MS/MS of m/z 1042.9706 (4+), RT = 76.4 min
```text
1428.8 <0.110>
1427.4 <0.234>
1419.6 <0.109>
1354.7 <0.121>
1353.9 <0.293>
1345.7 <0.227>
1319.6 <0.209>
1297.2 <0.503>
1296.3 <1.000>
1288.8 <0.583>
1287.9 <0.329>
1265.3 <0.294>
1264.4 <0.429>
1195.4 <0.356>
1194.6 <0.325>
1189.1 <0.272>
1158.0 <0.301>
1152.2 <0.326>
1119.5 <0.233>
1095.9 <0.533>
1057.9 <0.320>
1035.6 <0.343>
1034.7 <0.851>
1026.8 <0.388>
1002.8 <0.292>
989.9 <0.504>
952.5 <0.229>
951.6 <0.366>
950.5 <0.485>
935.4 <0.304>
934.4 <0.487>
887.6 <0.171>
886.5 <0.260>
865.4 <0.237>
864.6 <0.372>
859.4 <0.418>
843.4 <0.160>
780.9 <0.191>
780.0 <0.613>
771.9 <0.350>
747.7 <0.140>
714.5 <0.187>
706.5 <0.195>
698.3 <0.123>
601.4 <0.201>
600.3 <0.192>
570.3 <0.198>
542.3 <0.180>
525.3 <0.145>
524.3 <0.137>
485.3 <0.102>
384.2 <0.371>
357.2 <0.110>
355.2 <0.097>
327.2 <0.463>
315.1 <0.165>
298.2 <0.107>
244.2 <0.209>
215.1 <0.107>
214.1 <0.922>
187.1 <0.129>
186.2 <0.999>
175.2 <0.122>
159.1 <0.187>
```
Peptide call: NVLGWQDANSTEFDPTTSHPVVVDM[Oxidation]PEHNPGQMGGTMR isolated at M+1, 40%; else NVLGWQDANSTEFDPTTSHPVVVDM[Oxidation]PEHNPGQ[Deamidated]MGGTMR, 20%; else NVLGWQDANSTEFDPTTSHPVVVDM[Oxidation]PEHN[Deamidated]PGQMGGTMR, 10%; else NVLGWQDAN[Deamidated]STEFDPTTSHPVVVDM[Oxidation]PEHNPGQMGGTMR, 5%
Neutral mass: 4167.853 Da (M+1 peak)
Labelled peaks (best match):
```text
1428.8 <0.110> unassigned
1427.4 <0.234> y26++ or b26++
1419.6 <0.109> unassigned
1354.7 <0.121> unassigned
1353.9 <0.293> y25++
1345.7 <0.227> unassigned
1319.6 <0.209> unassigned
1297.2 <0.503> unassigned
1296.3 <1.000> y24++
1288.8 <0.583> unassigned
1287.9 <0.329> unassigned
1265.3 <0.294> unassigned
1264.4 <0.429> unassigned
1195.4 <0.356> unassigned
1194.6 <0.325> unassigned
1189.1 <0.272> unassigned
1158.0 <0.301> unassigned
1152.2 <0.326> unassigned
1119.5 <0.233> y31+++
1095.9 <0.533> unassigned
1057.9 <0.320> unassigned
1035.6 <0.343> unassigned
1034.7 <0.851> y19++
1026.8 <0.388> unassigned
1002.8 <0.292> unassigned
989.9 <0.504> unassigned
952.5 <0.229> unassigned
951.6 <0.366> unassigned
950.5 <0.485> unassigned
935.4 <0.304> y9 isotope
934.4 <0.487> y9
887.6 <0.171> unassigned
886.5 <0.260> unassigned
865.4 <0.237> unassigned
864.6 <0.372> y24+++
859.4 <0.418> unassigned
843.4 <0.160> unassigned
780.9 <0.191> unassigned
780.0 <0.613> y14++
771.9 <0.350> unassigned
747.7 <0.140> unassigned
714.5 <0.187> unassigned
706.5 <0.195> y13++
698.3 <0.123> b6
601.4 <0.201> unassigned
600.3 <0.192> unassigned
570.3 <0.198> b5
542.3 <0.180> a5
525.3 <0.145> unassigned
524.3 <0.137> unassigned
485.3 <0.102> unassigned
384.2 <0.371> b4
357.2 <0.110> unassigned
355.2 <0.097> unassigned
327.2 <0.463> b3
315.1 <0.165> unassigned
298.2 <0.107> unassigned
244.2 <0.209> unassigned
215.1 <0.107> unassigned
214.1 <0.922> b2
187.1 <0.129> unassigned
186.2 <0.999> a2
175.2 <0.122> y1
159.1 <0.187> immonium W
```

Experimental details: In terms of species, the sample is from Homo sapiens. The proteins underwent trypsin digestion. Instrument: Orbitrap Fusion; fragmentation: HCD. Fragments were measured at unit resolution, so match them within 0.5 m/z.